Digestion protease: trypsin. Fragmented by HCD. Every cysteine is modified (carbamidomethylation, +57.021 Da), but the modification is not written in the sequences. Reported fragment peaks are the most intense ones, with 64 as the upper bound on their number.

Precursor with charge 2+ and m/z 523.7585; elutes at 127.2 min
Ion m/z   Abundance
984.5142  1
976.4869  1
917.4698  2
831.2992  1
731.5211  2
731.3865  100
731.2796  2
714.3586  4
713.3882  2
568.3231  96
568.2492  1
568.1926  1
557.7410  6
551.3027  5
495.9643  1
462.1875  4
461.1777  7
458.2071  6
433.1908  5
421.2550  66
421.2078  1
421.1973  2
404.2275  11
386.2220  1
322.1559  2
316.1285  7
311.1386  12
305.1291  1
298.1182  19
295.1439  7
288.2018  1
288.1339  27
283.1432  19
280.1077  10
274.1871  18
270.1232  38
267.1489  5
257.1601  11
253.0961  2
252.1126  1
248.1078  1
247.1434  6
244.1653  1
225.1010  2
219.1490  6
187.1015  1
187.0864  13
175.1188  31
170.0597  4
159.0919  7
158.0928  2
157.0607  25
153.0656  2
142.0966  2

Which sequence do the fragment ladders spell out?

The precursor is at m/z 523.7585, its charge is 2+, and its neutral mass is 1045.502 Da.

From the C-terminus, the y series, with water plus one proton (19.018) as its origin:
y1 175.1188: +156.1010 = R
y2 274.1871: +99.0683 = V
y3 421.2550: +147.0679 = F
y4 568.3231: +147.0681 = F
y5 731.3865: +163.0634 = Y
y6 917.4698: +186.0833 = W
End of the y ladder to MH+: 129.04 = E

We match the spectrum to EWYFFVR, calculated mass 1045.502 Da.

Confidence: 0.99
Peak identities:
  175.1188 y1+
  274.1871 y2+
  421.2550 y3+
  568.3231 y4+
  731.3865 y5+
  917.4698 y6+
  316.1285 b2+
  158.0928 y1-NH3+
  257.1601 y2-NH3+
  404.2275 y3-NH3+
  551.3027 y4-NH3+
  714.3586 y5-NH3+
  298.1182 b2-H2O+
  461.1777 b3-H2O+
  288.1339 a2+
  219.1490 int. FV-CO
  247.1434 int. FV
  267.1489 int. FF-CO
  283.1432 int. YF-CO
  295.1439 int. FF
  311.1386 int. YF
  458.2071 int. YFF
  159.0919 immonium W